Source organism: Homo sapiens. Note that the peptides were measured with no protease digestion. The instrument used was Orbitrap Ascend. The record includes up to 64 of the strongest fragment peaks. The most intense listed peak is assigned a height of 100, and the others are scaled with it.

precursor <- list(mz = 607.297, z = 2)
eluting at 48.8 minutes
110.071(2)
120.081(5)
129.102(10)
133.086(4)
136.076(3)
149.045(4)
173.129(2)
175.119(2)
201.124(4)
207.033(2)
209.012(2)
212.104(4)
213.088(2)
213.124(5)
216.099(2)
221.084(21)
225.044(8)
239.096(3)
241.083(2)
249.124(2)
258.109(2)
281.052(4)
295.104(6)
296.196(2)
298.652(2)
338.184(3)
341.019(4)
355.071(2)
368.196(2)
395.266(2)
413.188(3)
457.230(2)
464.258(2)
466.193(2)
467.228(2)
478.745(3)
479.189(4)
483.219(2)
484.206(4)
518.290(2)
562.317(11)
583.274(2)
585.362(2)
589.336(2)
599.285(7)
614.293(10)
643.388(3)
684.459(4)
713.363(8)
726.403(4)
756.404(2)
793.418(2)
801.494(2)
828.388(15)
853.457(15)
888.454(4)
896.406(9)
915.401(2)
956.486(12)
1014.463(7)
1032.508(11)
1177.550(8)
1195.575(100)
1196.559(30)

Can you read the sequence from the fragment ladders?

Neutral mass 1212.579 Da (precursor m/z 607.297, 2+).

Here is the y series, read from the C-terminus and starting from water plus a proton (19.018):
y2 338.184: +319.166 = a mass that would fit R + Y
y3 467.228: +129.044 = E
y4 614.293: +147.065 = F
y5 713.363: +99.070 = V
y6 828.388: +115.025 = D
y7 956.486: +128.098 = K
The gap from the last y ion to the whole peptide (MH+) is 257.10, which corresponds to a mass that would fit A + W, or E + Q

Beginning at a proton (1.007), read the b ions from the N-terminus:
b2 258.109: +257.102 = a mass that would fit A + W, or E + Q
b 1032.508: +774.399 = unidentified residues
From the last b ion up to MH+ less water: 163.07 = Y

b 1032.508 plus y 338.184 differs from the neutral mass plus two protons by 156.10 = R

These steps get as far as <gap 257.102>KDVFERY, leaving the gaps open.

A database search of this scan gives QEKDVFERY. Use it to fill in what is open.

The gap of 257.102 is QE, calculated 257.101.
Whole peptide: calculated 1212.578 Da, measured 1212.579.

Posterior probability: 0.99
Annotated peaks: y2 +RY 338.184; y3 +E 467.228; y4 +F 614.293; y5 +V 713.363; y6 +D 828.388; y7 +K 956.486; y7^2+ 478.745; b2 +QE 258.109; b8 1032.508; b2-17 241.083; b3-18 368.196; b4-18 483.219; b4-17 484.206; b5-17 583.274; F immonium 120.081; Y immonium 136.076